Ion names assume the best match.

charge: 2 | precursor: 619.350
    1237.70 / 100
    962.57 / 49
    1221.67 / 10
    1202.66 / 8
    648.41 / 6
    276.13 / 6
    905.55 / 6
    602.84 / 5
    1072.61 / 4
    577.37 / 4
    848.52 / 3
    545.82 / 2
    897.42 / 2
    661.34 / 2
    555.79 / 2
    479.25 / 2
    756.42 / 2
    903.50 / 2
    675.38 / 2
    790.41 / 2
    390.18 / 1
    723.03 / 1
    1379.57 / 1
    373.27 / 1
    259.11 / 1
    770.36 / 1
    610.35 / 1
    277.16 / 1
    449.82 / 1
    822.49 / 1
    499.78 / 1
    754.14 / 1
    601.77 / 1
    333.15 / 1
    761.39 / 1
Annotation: y3 = 373.27 | y5 = 577.37 | y6 = 648.41 | y7 = 848.52 | y8 = 905.55 | y9 = 962.57 | y10++ = 545.82 | b2 = 276.13 | b3 = 333.15 | b4 = 390.18 | b6 = 661.34 | b2-NH3 = 259.11 | p-H2O++ = 610.35 | p = 1237.70
Call: FQGGK[Lactyl]AFGLLK, probability 0.90
Modifications: lactylation on K5 | Molecular formula: C59H92N14O15 | Cleavages seen: 7 of 10 | Source protein: Allograft inflammatory factor 1-like (Aif1l, Q9EQX4) | Location: 9-19 | Organism: Mus musculus | Measured neutral mass: 1236.685 Da | Stretches of unproven order: F7-G8, L9-K11

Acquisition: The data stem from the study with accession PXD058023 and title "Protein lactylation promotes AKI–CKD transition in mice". Organism of origin: Mus musculus. Sample details: material: kidney. Protease: trypsin. Data were collected on timsTOF Pro. Multiply charged fragments may be listed at their singly charged m/z, since the data were charge-deconvoluted.